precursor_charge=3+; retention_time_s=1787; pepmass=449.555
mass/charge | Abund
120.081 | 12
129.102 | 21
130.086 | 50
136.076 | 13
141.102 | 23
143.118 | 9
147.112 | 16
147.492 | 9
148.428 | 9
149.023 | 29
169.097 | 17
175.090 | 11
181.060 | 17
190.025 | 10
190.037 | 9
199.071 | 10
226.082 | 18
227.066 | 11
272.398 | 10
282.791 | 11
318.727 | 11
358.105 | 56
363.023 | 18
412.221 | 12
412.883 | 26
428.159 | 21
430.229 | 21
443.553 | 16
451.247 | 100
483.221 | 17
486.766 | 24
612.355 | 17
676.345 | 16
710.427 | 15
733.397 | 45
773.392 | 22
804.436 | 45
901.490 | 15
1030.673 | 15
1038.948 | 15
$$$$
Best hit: QDMAPAFRPADK (almost certain, 99%)
Formula: C58H91N17O18S; Calculated mass: 1345.6449 Da; Explained intensity: 62%; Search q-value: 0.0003; Source protein: ABC transporter substrate-binding protein (THSYN_11015, A0A2K8U8Q8); Location: 259-270; Residues the ladder does not order: Q1-M3, F7-R8, P9-D11
Assigned peaks: imm. F 120.081, y1-H2O 129.102, y1-NH3 130.086, internal AP-CO 141.102, y1 147.112, internal AP 169.097, b2-H2O 226.082, b2-NH3 227.066, b3-NH3 358.105, y4-H2O 412.221, b4-H2O 428.159, y4 430.229, parent-H2O 3+ 443.553, y8 2+ 451.247, y9 2+ 486.766, y6 733.397, y7 804.436, y8 901.490

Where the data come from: In terms of species, the sample is from Candidatus Thiodictyon syntrophicum str. Cad16. Cell pellets lysed in sodium deoxycholate, sonicated, digested with iST kit; nanoLC C18 column, Q Exactive DDA, label-free quantification with MaxQuant. Sample conditions: strain: Cad16T; genome: GCA_002813775.1; material: cells from in situ dialysis bag culture; medium: autotrophic Pfennig's medium II; setting: Lake Cadagno chemocline, in situ. The peptides come from proteins digested with trypsin. Note that the data were acquired on Q Exactive with HCD fragmentation.